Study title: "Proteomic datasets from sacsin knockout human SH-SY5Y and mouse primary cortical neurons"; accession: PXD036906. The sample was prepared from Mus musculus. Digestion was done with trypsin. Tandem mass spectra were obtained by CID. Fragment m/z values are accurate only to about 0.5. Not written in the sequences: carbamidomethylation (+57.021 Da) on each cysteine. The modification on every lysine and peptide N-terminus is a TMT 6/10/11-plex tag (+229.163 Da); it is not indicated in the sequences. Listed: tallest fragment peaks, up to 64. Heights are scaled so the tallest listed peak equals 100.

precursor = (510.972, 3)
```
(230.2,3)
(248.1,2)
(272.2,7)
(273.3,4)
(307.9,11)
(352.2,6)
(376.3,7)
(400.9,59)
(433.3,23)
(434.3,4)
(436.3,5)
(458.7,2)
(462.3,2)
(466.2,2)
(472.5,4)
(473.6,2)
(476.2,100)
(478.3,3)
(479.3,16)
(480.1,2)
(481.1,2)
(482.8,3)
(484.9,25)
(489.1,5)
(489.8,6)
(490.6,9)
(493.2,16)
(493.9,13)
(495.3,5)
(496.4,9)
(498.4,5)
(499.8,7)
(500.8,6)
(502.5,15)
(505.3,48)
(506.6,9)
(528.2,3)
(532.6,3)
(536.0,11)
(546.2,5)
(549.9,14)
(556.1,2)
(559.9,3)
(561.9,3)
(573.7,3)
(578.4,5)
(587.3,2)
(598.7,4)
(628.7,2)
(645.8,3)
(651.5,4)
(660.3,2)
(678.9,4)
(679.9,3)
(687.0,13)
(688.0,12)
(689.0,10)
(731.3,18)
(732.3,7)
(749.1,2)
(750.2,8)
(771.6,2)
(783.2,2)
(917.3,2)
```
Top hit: LRDADANLGK 99%
Molecular formula: C60[13C]8H117N17[15N]2O20; Share of listed intensity explained: 36%; Bonds covered: 6 of 9; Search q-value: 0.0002; Source protein: Vesicle transport through interaction with t-SNAREs homolog 1A (Vti1a, O89116); Location: 167-176; Organism: Mus musculus
Ion assignments:
```
(230.2,3) <?>
(248.1,2) <?>
(272.2,7) <?>
(273.3,4) <?>
(307.9,11) <b3 2+>
(352.2,6) <?>
(376.3,7) <y1>
(400.9,59) <b5 2+>
(433.3,23) <y2>
(434.3,4) <y2 iso1>
(436.3,5) <b6 2+>
(458.7,2) <?>
(462.3,2) <?>
(466.2,2) <?>
(472.5,4) <?>
(473.6,2) <?>
(476.2,100) <?>
(478.3,3) <?>
(479.3,16) <?>
(480.1,2) <?>
(481.1,2) <?>
(482.8,3) <?>
(484.9,25) <?>
(489.1,5) <?>
(489.8,6) <?>
(490.6,9) <?>
(493.2,16) <b7 2+>
(493.9,13) <?>
(495.3,5) <?>
(496.4,9) <?>
(498.4,5) <?>
(499.8,7) <?>
(500.8,6) <?>
(502.5,15) <?>
(505.3,48) <precursor-H2O 3+>
(506.6,9) <?>
(528.2,3) <?>
(532.6,3) <?>
(536.0,11) <?>
(546.2,5) <?>
(549.9,14) <b8 2+>
(556.1,2) <?>
(559.9,3) <?>
(561.9,3) <?>
(573.7,3) <?>
(578.4,5) <b9 2+>
(587.3,2) <?>
(598.7,4) <?>
(628.7,2) <?>
(645.8,3) <?>
(651.5,4) <?>
(660.3,2) <y4>
(678.9,4) <?>
(679.9,3) <?>
(687.0,13) <?>
(688.0,12) <?>
(689.0,10) <?>
(731.3,18) <y5>
(732.3,7) <y5 iso1>
(749.1,2) <?>
(750.2,8) <?>
(771.6,2) <?>
(783.2,2) <?>
(917.3,2) <?>
```